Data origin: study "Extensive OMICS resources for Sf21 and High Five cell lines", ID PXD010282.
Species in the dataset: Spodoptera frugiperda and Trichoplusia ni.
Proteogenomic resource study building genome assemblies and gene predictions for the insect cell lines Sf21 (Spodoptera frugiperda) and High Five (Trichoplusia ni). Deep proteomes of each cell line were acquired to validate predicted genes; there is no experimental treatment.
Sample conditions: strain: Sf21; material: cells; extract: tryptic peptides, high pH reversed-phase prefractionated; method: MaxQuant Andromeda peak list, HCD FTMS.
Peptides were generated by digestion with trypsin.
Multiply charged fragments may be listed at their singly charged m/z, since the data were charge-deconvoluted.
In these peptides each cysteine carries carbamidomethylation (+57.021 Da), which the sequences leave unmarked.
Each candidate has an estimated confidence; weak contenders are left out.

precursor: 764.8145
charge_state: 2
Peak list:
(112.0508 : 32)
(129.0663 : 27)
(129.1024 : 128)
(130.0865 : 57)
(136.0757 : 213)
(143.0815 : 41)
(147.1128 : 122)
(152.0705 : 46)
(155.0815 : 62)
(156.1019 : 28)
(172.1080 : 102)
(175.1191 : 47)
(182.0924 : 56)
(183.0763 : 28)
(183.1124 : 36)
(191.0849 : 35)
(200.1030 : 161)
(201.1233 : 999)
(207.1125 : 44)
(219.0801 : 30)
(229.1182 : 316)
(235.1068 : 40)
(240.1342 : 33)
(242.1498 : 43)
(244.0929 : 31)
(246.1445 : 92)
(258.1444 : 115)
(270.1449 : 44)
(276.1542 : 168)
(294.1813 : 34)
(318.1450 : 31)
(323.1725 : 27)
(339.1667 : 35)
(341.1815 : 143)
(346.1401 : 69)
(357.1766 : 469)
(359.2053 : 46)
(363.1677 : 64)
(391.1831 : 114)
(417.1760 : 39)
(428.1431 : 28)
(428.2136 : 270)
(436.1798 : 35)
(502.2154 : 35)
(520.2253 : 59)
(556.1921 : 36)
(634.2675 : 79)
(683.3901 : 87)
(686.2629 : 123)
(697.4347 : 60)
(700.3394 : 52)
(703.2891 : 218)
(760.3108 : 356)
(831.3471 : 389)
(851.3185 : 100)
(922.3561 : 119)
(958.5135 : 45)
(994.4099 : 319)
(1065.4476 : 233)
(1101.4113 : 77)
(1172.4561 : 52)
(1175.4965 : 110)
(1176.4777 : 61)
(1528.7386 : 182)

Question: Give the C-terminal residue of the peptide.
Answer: Residue: lysine (K).

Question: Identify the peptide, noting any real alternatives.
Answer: DIQSYAGCNEDEK
Confidence: 0.99

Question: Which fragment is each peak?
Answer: 147.1128 (y1+ +K), 276.1542 (y2+ +E), 391.1831 (y3+ +D), 520.2253 (y4+ +E), 634.2675 (y5+ +N), 851.3185 (y7+ +GC), 922.3561 (y8+ +A), 1172.4561 (y10+ +SY), 229.1182 (b2+ +DI), 357.1766 (b3+ +Q), 129.1024 (y1-H2O+), 130.0865 (y1-NH3+), 258.1444 (y2-H2O+), 502.2154 (y4-H2O+), 339.1667 (b3-H2O+), 201.1233 (a2+), 129.0663 (int AG), 207.1125 (int YA-CO), 235.1068 (int YA), 242.1498 (int IQ), 244.0929 (int NE), 136.0757 (Imm-Y)

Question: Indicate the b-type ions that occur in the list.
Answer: b2 and b3.